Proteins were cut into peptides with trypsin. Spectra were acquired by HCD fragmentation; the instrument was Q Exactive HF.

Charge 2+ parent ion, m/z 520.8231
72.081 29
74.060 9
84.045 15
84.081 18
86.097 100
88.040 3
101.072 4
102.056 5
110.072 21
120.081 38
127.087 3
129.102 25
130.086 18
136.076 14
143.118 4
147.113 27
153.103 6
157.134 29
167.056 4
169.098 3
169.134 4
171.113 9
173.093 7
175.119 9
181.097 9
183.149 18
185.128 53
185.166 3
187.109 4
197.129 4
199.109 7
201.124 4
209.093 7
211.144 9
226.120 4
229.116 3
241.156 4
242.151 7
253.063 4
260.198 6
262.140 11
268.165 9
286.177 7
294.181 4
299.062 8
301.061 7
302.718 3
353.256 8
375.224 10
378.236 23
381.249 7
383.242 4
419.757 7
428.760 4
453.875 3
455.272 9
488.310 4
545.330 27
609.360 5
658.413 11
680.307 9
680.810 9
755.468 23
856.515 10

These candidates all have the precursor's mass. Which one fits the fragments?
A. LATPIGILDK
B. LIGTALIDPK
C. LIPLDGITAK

Option: A; peptide: LATPIGILDK.

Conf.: 0.99
Fragment assignments: y1 147.113, y2 262.140, y3 375.224, y4 488.310, y5 545.330, y6 658.413, y7 755.468, y7^2 378.236, y8 856.515, y8^2 428.760, b2 185.128, b3 286.177, y1-H2O 129.102, y1-NH3 130.086, y8-H2O^2 419.757, y9-H2O^2 455.272, b3-H2O 268.165, a2 157.134, int IG-CO 143.118, int IG 171.113, int AT 173.093, int TP-H2O 181.097, int PI-CO 183.149, int TP 199.109, int LD-CO 201.124, int PI 211.144, int LD 229.116, int PIGI 381.249, int PIGILD 609.360, imm. T 74.060, imm. K-NH3 84.081, imm. L/I 86.097, imm. D 88.040